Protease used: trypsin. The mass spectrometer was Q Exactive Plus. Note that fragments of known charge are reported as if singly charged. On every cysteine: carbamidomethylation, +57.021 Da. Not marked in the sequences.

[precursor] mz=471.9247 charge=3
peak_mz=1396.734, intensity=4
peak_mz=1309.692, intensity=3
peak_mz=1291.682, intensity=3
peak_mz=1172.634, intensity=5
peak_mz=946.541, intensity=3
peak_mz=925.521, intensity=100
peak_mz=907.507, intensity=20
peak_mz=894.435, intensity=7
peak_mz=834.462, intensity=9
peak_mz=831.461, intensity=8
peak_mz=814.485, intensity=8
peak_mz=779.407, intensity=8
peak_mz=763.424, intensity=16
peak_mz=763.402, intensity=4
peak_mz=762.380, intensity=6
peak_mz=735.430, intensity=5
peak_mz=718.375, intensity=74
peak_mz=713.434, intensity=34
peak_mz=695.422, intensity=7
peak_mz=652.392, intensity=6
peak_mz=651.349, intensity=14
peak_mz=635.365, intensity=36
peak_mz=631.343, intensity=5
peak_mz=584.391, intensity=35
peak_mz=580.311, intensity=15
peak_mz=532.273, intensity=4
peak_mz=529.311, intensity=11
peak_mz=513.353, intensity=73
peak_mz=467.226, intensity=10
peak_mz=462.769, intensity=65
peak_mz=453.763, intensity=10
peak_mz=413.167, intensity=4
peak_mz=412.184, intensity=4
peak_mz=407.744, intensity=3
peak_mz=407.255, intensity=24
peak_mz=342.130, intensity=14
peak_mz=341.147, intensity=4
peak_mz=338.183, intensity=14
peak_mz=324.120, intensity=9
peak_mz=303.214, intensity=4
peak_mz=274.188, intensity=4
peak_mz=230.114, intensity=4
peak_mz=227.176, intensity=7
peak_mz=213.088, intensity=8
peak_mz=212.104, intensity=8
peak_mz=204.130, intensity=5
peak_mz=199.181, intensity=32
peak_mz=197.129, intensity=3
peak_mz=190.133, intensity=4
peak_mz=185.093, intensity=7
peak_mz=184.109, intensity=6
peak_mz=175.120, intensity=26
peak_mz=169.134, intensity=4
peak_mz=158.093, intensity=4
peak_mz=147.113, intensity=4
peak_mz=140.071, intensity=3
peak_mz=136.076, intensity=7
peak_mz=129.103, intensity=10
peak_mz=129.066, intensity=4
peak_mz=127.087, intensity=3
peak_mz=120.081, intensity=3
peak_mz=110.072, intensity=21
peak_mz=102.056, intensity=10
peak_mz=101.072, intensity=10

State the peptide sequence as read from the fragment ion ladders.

The precursor m/z of 471.9247 at charge 3+ translates to a neutral mass of 1412.752 Da.

Stepping through the y ions from the C-terminus, beginning from water plus a proton (19.018):
y1 175.120: +156.102 = R
y2 338.183: +163.063 = Y
y3 467.226: +129.043 = E
y4 580.311: +113.085 = L/I
y5 651.349: +71.038 = A
y6 779.407: +128.058 = Q
y7 894.435: +115.028 = D
MH+ exceeds the last y ion by 519.32, corresponding to an unassigned stretch

In the b series, reading runs from the N-terminus and begins at a proton (1.007):
b 407.255: +406.248 = an unassigned stretch
b 635.365: +228.110 = a gap that fits D + L/I, or E + V, or M + P (order open)
b 763.424: +128.059 = Q
b 834.462: +71.038 = A

Across the two ladders, b 407.255 to the complement of y 894.435: 113.08 = L/I

Partial sequence: (406.248 Da)LDQALEYR. Each L may be isoleucine.

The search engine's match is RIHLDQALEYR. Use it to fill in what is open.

406.248: RIH, 406.244 by calculation
The peptide's calculated mass is 1412.752 Da.

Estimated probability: 0.99
Annotated peaks: {"b5": 635.365, "y1": 175.120, "b3": 407.255, "immonium H": 110.072, "b6": 763.424, "y4": 580.311, "y2": 338.183, "y5": 651.349, "immonium E": 102.056, "immonium Q": 101.072, "y3": 467.226, "b7": 834.462, "y6": 779.407, "immonium Y": 136.076, "y7": 894.435, "y6-NH3": 762.380, "b3 2+": 204.130, "a6": 735.430, "y1-NH3": 158.093, "b2-NH3 2+": 127.087}